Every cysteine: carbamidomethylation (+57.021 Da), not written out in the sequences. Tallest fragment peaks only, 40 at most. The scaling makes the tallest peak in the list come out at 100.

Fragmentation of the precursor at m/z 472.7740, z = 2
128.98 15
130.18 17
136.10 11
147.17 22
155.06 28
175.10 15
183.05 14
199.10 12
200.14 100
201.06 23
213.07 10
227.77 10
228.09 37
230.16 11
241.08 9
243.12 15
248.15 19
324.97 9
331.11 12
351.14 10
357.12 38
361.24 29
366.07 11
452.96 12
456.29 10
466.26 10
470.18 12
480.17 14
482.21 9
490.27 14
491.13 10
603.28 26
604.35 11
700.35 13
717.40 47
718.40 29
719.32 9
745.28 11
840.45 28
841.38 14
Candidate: NINLEITK
Confidence in the match: 99%
Calculated monoisotopic mass: 943.5338 Da
Precursor error: -0.4 ppm
Bond coverage: 6 of 7
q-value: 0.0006
Protein match: Pentapeptide repeat (Tery_0271, Q119S0)
Species: Trichodesmium erythraeum
Order not fixed by the main ion series: N1-I2
Matched peaks:
128.98 15 ?
130.18 17 ?
136.10 11 ?
147.17 22 y1
155.06 28 ?
175.10 15 ?
183.05 14 ?
199.10 12 ?
200.14 100 a2
201.06 23 ?
213.07 10 ?
227.77 10 ?
228.09 37 b2
230.16 11 y2-H2O
241.08 9 ?
243.12 15 ?
248.15 19 y2
324.97 9 ?
331.11 12 ?
351.14 10 ?
357.12 38 ?
361.24 29 y3
366.07 11 ?
452.96 12 ?
456.29 10 ?
466.26 10 ?
470.18 12 ?
480.17 14 ?
482.21 9 ?
490.27 14 y4
491.13 10 ?
603.28 26 y5
604.35 11 y5 iso1
700.35 13 y6-NH3
717.40 47 y6
718.40 29 ?
719.32 9 ?
745.28 11 ?
840.45 28 ?
841.38 14 ?

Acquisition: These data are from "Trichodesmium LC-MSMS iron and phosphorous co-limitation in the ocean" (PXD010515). The sample material stems from Trichodesmium erythraeum IMS101. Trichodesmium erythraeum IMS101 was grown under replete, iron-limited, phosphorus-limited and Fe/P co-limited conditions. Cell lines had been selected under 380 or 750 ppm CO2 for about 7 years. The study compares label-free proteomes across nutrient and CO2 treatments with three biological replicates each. Experimental condition: strain: IMS101. Proteolysis: trypsin. The spectra were recorded on Orbitrap Fusion. Fragments were measured at unit resolution, so match them within 0.5 m/z.